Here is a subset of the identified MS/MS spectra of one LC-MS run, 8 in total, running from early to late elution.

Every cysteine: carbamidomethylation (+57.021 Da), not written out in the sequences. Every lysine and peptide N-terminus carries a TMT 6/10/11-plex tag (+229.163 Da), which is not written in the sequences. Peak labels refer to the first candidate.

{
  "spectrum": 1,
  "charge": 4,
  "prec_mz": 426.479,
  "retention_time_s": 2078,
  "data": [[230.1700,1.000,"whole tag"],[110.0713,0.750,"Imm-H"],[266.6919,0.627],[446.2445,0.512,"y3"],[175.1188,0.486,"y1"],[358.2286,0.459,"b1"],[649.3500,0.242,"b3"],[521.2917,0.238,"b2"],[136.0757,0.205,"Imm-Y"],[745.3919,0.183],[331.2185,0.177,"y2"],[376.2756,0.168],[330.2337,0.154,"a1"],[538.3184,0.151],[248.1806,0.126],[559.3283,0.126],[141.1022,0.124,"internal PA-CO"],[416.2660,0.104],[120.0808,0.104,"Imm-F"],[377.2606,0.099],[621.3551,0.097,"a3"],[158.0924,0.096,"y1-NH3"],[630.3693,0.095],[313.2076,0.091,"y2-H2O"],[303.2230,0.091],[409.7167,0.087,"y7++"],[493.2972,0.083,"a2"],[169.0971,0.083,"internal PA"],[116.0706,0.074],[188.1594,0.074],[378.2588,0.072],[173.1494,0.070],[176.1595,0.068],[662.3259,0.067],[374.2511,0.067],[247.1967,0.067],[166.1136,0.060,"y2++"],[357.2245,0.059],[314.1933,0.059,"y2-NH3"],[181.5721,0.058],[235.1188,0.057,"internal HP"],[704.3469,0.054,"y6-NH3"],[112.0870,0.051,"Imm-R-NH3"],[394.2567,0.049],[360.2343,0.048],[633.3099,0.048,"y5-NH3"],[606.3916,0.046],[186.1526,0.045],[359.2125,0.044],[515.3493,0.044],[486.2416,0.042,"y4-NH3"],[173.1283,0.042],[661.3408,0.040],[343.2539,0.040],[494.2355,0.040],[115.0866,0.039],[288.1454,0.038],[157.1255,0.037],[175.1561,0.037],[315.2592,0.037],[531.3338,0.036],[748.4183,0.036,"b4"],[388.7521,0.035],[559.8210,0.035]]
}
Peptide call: QYQVHPAFGDRR
How sure: 0.99
Molecular formula: C73[13C]4H116N23[15N]O20
Explained intensity: 63%
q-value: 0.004
Protein: Proline dehydrogenase 1, mitochondrial (Prodh, Q9WU79)
Location: 179-190

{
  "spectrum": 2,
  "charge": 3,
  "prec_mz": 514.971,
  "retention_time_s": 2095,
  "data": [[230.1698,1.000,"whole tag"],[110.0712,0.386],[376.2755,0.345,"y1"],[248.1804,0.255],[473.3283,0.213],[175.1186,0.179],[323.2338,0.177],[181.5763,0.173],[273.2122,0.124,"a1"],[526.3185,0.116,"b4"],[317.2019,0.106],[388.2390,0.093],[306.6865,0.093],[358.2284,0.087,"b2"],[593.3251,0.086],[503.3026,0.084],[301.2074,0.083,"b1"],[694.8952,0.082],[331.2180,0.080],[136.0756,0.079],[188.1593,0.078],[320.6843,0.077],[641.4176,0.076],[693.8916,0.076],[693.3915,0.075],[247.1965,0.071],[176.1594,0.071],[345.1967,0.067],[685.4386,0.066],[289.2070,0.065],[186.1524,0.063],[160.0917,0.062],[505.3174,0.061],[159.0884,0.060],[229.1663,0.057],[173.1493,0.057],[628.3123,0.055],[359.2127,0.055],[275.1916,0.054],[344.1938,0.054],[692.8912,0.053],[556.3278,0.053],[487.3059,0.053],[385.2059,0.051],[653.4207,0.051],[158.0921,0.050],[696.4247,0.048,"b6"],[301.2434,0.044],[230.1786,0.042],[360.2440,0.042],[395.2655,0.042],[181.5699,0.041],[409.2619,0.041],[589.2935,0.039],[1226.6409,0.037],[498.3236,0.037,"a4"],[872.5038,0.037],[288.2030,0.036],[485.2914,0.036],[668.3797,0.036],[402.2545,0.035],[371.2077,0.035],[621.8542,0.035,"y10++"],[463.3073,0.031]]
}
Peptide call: AGPALGEGERK
How sure: 0.85
Next best: AGPALGEGREK - 0.05
The order of two neighbouring residues is in doubt.
Molecular formula: C61[13C]8H117N17[15N]2O20
Explained intensity: 31%
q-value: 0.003
Protein: Serrate RNA effector molecule homolog (Srrt, Q99MR6)
Location: 291-301

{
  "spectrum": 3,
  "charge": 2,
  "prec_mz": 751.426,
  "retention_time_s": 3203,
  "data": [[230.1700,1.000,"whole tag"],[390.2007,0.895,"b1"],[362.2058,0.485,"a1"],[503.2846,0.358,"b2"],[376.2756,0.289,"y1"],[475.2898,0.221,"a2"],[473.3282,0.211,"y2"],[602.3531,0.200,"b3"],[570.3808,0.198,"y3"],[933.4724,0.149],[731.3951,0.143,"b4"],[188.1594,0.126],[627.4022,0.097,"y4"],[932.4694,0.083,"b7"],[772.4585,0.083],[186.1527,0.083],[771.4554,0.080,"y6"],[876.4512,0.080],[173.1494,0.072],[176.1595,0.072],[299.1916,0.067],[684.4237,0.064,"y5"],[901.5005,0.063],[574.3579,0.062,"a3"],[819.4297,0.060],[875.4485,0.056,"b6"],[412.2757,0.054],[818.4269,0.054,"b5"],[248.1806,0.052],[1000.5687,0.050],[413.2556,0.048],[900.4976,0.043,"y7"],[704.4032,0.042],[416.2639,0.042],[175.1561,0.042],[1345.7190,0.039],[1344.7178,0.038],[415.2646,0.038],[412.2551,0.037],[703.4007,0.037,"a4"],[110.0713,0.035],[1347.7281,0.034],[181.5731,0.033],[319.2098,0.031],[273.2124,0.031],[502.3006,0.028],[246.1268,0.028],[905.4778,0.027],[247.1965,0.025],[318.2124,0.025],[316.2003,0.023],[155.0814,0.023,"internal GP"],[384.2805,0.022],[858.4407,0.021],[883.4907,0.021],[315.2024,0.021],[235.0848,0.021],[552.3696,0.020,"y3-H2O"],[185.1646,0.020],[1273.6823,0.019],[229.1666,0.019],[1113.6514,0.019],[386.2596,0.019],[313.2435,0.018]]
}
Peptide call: CIVESGGPPK
How sure: 0.99
Molecular formula: C60[13C]8H114N14[15N]2O19S
Explained intensity: 71%
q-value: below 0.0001
Protein: Neogenin (Neo1, P97798)
Location: 232-241

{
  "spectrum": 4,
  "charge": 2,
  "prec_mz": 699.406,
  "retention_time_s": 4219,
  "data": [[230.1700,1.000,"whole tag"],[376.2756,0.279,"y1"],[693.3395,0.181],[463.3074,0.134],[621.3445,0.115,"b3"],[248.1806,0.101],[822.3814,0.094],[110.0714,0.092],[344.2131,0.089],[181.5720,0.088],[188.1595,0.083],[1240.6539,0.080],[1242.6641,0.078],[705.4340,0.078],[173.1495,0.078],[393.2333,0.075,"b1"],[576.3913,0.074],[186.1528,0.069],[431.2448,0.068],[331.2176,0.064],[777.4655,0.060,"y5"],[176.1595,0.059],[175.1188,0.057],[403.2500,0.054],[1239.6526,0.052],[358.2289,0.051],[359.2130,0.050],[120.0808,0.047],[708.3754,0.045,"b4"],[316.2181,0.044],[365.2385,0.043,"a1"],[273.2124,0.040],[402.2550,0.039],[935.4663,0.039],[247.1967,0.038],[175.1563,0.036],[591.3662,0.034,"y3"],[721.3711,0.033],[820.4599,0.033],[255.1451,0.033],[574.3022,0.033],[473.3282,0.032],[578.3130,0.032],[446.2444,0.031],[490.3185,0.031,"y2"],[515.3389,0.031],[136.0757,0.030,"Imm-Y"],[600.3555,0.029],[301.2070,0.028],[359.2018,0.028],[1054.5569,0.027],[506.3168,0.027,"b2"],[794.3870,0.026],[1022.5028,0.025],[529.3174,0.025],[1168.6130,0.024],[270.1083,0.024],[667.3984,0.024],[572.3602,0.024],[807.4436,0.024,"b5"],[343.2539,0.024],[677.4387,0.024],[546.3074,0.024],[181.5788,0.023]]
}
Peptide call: YLDSVTNK
How sure: 0.99
Molecular formula: C57[13C]8H106N12[15N]2O19
Explained intensity: 40%
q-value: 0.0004
Protein: TBC1 domain family member 9 (Tbc1d9, Q3UYK3)
Location: 737-744

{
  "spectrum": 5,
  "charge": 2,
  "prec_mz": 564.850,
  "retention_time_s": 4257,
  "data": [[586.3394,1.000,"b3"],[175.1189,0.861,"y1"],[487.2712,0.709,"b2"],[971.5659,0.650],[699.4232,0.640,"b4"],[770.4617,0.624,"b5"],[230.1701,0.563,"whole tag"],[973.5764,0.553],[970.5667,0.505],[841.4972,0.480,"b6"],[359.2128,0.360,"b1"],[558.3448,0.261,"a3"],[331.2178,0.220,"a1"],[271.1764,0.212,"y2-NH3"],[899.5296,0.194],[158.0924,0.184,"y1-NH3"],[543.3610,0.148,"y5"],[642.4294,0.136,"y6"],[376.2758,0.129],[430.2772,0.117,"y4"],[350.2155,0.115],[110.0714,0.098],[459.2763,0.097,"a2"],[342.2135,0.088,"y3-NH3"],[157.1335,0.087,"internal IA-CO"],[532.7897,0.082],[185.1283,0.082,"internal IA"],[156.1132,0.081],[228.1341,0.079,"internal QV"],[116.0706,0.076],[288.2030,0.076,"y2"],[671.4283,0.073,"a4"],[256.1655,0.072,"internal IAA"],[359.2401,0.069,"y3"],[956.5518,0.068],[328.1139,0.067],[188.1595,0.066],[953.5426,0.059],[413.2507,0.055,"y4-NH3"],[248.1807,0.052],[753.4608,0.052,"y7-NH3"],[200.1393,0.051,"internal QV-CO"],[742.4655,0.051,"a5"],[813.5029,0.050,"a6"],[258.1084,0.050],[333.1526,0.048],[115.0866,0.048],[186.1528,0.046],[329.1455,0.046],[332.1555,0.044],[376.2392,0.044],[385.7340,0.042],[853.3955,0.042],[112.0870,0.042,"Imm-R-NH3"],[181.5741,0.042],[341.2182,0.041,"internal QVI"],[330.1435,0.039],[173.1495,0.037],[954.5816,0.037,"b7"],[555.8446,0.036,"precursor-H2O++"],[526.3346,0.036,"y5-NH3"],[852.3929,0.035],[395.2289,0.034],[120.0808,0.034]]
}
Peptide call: EQVIAALR
How sure: 0.95
Molecular formula: C47[13C]4H90N13[15N]O14
Explained intensity: 69%
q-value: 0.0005

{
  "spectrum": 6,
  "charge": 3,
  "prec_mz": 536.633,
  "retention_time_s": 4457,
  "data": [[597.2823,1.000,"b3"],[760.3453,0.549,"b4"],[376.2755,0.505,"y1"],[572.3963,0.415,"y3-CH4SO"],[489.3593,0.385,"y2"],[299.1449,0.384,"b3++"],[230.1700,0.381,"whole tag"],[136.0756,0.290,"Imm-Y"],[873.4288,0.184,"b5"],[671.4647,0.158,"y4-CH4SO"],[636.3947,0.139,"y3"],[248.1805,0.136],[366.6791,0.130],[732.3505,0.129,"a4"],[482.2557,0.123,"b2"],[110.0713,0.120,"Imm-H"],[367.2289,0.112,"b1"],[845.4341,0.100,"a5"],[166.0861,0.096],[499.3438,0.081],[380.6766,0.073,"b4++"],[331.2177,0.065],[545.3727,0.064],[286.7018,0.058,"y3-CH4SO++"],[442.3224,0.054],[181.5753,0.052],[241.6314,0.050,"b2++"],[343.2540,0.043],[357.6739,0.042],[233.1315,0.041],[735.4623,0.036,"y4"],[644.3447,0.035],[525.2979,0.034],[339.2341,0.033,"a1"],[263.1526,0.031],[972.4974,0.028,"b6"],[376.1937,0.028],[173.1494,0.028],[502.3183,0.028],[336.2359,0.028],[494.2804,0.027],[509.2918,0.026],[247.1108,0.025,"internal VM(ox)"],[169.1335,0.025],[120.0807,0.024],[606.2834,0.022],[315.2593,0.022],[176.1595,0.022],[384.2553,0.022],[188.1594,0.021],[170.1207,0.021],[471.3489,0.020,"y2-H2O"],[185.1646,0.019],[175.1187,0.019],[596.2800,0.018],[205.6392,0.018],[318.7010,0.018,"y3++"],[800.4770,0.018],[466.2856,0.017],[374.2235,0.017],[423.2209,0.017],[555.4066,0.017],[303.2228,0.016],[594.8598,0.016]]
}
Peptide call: HDDYLVM(ox)LK
How sure: 0.99
Molecular formula: C67[13C]8H120N14[15N]2O20S
Explained intensity: 79%
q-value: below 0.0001
Protein: RNA transcription, translation and transport factor protein (RTRAF, Q9CQE8)
Location: 146-154

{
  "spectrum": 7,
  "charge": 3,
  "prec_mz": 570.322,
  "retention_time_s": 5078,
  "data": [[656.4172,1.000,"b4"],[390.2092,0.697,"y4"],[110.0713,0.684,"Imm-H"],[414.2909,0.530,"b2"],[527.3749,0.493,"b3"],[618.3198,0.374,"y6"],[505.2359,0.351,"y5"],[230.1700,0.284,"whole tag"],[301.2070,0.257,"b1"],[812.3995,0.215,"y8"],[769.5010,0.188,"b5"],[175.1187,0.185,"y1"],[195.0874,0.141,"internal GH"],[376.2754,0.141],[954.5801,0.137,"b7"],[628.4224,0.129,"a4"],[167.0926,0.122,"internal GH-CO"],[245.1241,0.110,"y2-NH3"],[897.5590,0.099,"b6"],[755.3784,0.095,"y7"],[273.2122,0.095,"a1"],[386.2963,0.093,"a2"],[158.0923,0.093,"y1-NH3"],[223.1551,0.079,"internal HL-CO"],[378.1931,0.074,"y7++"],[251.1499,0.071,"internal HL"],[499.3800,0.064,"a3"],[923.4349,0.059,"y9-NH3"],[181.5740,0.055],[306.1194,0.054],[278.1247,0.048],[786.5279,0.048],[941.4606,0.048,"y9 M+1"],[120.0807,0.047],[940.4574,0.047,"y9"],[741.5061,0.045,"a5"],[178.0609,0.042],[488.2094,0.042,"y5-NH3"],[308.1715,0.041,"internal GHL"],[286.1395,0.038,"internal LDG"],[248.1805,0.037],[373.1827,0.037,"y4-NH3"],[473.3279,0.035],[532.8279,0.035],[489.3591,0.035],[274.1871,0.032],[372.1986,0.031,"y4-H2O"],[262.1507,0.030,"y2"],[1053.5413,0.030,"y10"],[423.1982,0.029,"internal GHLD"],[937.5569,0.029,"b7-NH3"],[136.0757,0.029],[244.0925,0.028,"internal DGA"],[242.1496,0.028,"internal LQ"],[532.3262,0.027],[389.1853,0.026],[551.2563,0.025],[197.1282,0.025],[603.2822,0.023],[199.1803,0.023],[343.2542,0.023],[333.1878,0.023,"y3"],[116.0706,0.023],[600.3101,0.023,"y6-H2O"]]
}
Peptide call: ALLELQGHLDGASR
How sure: 0.99
Molecular formula: C71[13C]4H126N21[15N]O23
Explained intensity: 90%
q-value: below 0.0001
Protein: Rab11 family-interacting protein 5 (Rab11fip5, Q8R361)
Location: 320-333

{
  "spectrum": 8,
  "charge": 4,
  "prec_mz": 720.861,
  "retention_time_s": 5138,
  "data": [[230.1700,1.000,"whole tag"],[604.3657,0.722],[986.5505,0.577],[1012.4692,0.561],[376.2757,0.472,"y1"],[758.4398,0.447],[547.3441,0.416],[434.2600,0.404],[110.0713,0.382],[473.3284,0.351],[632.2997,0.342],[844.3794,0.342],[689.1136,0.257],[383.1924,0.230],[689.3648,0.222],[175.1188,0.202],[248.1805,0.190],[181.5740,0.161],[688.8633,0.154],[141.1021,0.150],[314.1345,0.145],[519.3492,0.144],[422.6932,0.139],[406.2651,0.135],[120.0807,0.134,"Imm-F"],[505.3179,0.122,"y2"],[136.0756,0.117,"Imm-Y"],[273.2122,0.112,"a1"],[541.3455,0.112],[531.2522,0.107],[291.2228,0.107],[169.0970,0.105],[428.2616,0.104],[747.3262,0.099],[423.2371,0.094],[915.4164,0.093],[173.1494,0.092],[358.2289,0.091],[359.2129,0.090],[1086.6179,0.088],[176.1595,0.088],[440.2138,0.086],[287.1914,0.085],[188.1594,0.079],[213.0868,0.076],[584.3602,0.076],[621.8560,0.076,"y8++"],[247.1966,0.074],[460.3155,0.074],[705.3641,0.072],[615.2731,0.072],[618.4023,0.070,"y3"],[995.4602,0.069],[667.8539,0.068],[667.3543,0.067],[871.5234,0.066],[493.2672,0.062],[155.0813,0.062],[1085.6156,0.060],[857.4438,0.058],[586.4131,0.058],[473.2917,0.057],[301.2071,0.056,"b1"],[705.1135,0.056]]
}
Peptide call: ASERAEM(ox)M(ox)ELNDRFASYIEK
How sure: 0.90
Molecular formula: C117[13C]8H200N30[15N]2O41S2
Explained intensity: 19%
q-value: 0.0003
Protein: Glial fibrillary acidic protein (Gfap, P03995)
Location: 64-83

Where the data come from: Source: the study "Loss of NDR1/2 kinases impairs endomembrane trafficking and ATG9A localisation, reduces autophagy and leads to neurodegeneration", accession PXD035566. Organism: Mus musculus. Recorded for this sample: strain: C57BL/6J background; material: hippocampus; time: postnatal day 20; extract: total proteome (phospho-enrichment flow-through), high-pH reversed-phase fraction; tmt mix: 5 control and 5 Ndr1/2 double knockout hippocampi; fraction: high-pH fraction 4. The digesting enzyme was trypsin. Instrument: Orbitrap Eclipse (fragmentation by HCD).